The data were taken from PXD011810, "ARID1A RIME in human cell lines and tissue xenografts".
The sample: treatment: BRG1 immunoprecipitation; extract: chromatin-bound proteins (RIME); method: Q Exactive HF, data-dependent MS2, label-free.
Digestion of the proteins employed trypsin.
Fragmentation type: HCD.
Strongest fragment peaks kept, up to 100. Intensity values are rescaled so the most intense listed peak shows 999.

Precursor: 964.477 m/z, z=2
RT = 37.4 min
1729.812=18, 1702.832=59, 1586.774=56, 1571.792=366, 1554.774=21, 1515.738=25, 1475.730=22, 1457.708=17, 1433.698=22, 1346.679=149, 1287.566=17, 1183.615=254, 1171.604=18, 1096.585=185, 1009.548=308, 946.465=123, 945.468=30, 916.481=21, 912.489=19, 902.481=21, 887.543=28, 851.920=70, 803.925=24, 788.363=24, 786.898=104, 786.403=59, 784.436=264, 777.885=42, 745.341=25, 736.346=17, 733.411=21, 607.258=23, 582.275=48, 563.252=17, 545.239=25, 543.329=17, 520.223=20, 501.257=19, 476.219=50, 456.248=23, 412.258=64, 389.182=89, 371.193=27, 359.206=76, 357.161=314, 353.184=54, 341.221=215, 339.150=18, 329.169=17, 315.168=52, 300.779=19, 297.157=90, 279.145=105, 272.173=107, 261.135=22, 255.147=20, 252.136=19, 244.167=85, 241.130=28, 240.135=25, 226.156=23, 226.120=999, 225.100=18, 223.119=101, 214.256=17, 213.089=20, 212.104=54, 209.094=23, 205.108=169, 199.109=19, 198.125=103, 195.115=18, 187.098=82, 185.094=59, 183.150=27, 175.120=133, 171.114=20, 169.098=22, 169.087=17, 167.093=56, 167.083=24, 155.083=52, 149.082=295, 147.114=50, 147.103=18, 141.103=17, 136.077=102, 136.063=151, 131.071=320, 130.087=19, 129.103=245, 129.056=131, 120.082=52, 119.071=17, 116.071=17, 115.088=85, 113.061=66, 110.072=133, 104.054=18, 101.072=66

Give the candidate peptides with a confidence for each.
PQMPQYSSPQPGSALSPR
How sure: confident, 99%
Also possible: none found

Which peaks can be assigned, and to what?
{"175.120": "y1", "272.173": "y2", "359.206": "y3", "543.329": "y5", "784.436": "y8", "912.489": "y9", "1009.548": "y10", "1096.585": "y11", "1183.615": "y12", "1346.679": "y13", "1571.792": "y15", "786.403": "y15²⁺", "1702.832": "y16", "851.920": "y16²⁺", "226.120": "b2", "357.161": "b3", "582.275": "b5", "745.341": "b6", "255.147": "y2-NH3", "1457.708": "y14-NH3", "1554.774": "y15-NH3", "777.885": "y15-NH3²⁺", "209.094": "b2-NH3", "339.150": "b3-H2O", "198.125": "a2", "329.169": "a3", "155.083": "PG internal", "167.083": "SP-H2O internal", "185.094": "SP internal", "389.182": "PQY internal", "476.219": "PQYS internal", "520.223": "MPQY internal", "563.252": "PQYSS internal", "101.072": "imm(Q)", "104.054": "imm(M)", "136.077": "imm(Y)", "786.898": "y15²⁺ M+1"}

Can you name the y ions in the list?
y1, y2, y3, y5, y8, y9, y10, y11, y12, y13, y15 and y16.

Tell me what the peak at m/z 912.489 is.
m/z 912.489 is assigned as y9, that is, the last 9 residues (QPGSALSPR), charge 1+.

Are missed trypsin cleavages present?
It has none.

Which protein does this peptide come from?
AT-rich interactive domain-containing protein 1A (ARID1A, O14497), residues 757 to 774.